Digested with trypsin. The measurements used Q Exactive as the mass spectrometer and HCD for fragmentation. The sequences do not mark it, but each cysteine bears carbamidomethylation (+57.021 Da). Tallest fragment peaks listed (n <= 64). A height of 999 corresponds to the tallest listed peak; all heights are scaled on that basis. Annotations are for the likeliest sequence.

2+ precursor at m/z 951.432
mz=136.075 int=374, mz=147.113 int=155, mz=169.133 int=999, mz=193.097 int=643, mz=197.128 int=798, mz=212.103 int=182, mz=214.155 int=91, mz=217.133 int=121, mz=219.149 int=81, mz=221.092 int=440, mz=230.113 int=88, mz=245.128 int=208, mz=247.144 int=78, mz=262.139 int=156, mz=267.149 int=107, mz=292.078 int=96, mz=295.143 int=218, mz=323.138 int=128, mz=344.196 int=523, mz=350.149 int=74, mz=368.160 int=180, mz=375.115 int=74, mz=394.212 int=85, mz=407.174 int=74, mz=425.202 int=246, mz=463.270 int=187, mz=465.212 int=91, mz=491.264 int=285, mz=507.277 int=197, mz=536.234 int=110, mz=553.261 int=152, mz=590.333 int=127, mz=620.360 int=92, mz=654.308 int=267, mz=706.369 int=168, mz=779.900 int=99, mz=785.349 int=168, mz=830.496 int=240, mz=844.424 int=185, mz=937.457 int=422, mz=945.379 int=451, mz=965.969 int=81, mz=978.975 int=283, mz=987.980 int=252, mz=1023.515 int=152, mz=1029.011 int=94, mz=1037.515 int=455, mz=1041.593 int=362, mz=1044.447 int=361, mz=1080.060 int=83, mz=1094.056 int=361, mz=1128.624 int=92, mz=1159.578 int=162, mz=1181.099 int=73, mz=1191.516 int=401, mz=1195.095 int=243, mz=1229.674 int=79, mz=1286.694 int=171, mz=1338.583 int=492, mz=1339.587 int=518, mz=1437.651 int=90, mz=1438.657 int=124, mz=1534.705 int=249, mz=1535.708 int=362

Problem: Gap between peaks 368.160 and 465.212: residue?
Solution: gap=97.052; residue=proline (P); residue mass=97.053

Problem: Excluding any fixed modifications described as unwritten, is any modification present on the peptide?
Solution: None to report.

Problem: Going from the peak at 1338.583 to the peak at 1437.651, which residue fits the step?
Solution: It works out to 99.068, which fits valine (V) (residue mass 99.068).

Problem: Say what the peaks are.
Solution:
136.075 Imm-Y
147.113 y1
193.097 a2
221.092 b2
262.139 y2
344.196 int FPV
350.149 b3-18
368.160 b3
394.212 int VFF
407.174 int FVC
425.202 y3
465.212 b4
491.264 int FPVF
536.234 y4-17
553.261 y4
590.333 int PVFFV
654.308 y5
785.349 y6
945.379 y7
1044.447 y8
1191.516 y9
1338.583 y10
1339.587 y10 isotope
1437.651 y11
1438.657 y11 isotope
1534.705 y12
1535.708 y12 isotope

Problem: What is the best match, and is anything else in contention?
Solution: GYFPVFFVCMTQYDK
Confidence in the match: 99%